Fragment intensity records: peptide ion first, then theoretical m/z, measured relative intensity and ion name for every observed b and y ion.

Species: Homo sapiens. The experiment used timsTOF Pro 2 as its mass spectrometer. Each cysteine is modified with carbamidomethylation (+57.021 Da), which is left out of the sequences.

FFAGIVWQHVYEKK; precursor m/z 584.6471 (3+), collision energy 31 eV
275.208[17] y2
295.144[30] b2
423.203[13] b4
559.293[50] y8(2+)
567.314[41] y4
608.827[50] y9(2+)
665.369[48] y10(2+)
666.382[64] y5
693.880[44] y11(2+)
729.399[100] y12(2+)
802.933[78] y13(2+)
803.414[37] b13(2+)
803.441[49] y6
931.500[26] y7
1117.579[40] y8
1216.647[35] y9

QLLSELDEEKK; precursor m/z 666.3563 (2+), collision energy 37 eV
242.150[61] b2
275.208[56] y2
355.234[100] b3
404.250[56] y3
533.293[45] y4
571.309[46] b5
648.320[70] y5
761.404[66] y6
799.420[28] b7
890.447[31] y7
977.479[68] y8
1057.505[30] b9
1090.563[57] y9

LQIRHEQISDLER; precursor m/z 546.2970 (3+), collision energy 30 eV
242.150[18] b2
310.156[55] y5(2+)
324.701[37] b5(2+)
389.222[100] b6(2+)
417.246[75] y3
453.251[39] b7(2+)
509.793[32] b8(2+)
511.335[45] b4
532.273[41] y4
563.778[25] y9(2+)
610.823[50] b10(2+)
619.305[71] y5
641.829[61] y10(2+)
648.394[5] b5
667.365[11] b11(2+)
698.371[46] y11(2+)
731.886[36] b12(2+)
732.389[45] y6
762.400[50] y12(2+)
777.437[32] b6
860.447[46] y7
905.495[34] b7
989.490[18] y8
1126.549[22] y9

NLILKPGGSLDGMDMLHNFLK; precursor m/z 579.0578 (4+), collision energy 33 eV
509.263[37] y8(2+)
521.308[34] y4
658.367[19] y5
660.807[43] y11(2+)
771.451[46] y6
817.887[34] y15(2+)
866.413[100] y16(2+)
902.492[42] y7
930.461[47] y17(2+)
987.003[55] y18(2+)
1320.608[28] y11

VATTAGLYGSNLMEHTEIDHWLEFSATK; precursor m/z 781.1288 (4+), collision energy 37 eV
272.160[82] b3
444.245[71] b5
553.298[49] y5
682.341[76] y6
795.425[29] y7
981.504[67] y8
987.457[61] y16(2+)
1144.536[100] y19(2+)
1173.047[93] y20(2+)
1254.579[100] y21(2+)

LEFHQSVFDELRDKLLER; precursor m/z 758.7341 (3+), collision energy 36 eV
390.202[40] b3
417.246[43] y3
521.822[55] y8(2+)
527.261[57] b4
655.320[67] b5
742.352[39] b6
841.420[25] b7
874.471[100] y14(2+)
943.000[43] y15(2+)
1016.534[26] y16(2+)
1103.516[16] b9
1232.558[16] b10

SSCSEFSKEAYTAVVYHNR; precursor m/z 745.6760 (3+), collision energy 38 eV
289.162[44] y2
344.680[96] y5(2+)
394.214[74] y6(2+)
426.221[45] y3
429.733[66] y7(2+)
551.177[17] b5
557.229[57] b10(2+)
589.284[65] y4
688.353[88] y5
689.285[56] b12(2+)
724.804[44] b13(2+)
769.392[47] y13(2+)
774.338[84] b14(2+)
785.277[61] b7
787.421[56] y6
842.926[89] y14(2+)
858.458[100] y7
950.963[81] y16(2+)
959.506[55] y8
973.933[38] b17(2+)
1030.955[50] b18(2+)
1030.978[48] y17(2+)
1042.415[32] b9
1074.494[17] y18(2+)
1113.452[92] b10
1122.569[17] y9
1193.606[35] y10
1276.515[45] b11
1448.600[74] b13
1547.668[41] b14

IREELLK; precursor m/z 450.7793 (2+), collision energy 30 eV
260.197[18] y2
399.235[29] b3
528.278[51] b4
631.366[31] y5
641.362[100] b5
754.446[26] b6

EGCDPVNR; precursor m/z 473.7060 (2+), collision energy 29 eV
289.162[26] y2
347.102[20] b3
388.230[34] y3
462.129[26] b4
485.283[100] y4
600.310[69] y5
760.341[26] y6
817.362[36] y7

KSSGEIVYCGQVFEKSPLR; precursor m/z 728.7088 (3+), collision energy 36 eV
288.203[39] y2
300.695[96] y5(2+)
365.216[66] y6(2+)
385.256[44] y3
472.288[43] y4
488.285[72] y8(2+)
489.230[55] b5
512.742[87] b9(2+)
580.825[100] y10(2+)
600.383[37] y5
602.314[60] b6
605.282[69] b11(2+)
654.816[65] b12(2+)
660.840[59] y11(2+)
701.383[56] b7
728.350[50] b13(2+)
729.425[39] y6
742.372[33] y12(2+)
791.906[58] y13(2+)
848.448[42] y14(2+)
856.919[92] b15(2+)
864.446[47] b8
876.494[76] y7
900.435[58] b16(2+)
912.969[25] y15(2+)
941.480[63] y16(2+)
975.562[37] y8
984.996[61] y17(2+)
1024.477[30] b9
1028.512[53] y18(2+)
1081.498[18] b10
1103.621[42] y9
1160.642[34] y10
1209.557[17] b11
1308.625[40] b12
1320.673[15] y11
1455.694[36] b13
1483.736[29] y12
1584.736[14] b14

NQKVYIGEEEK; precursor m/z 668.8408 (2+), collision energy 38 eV
405.198[33] y3
534.241[58] y4
633.336[57] b5
704.346[100] y6
803.441[42] b7
932.484[56] b8
1094.573[6] y9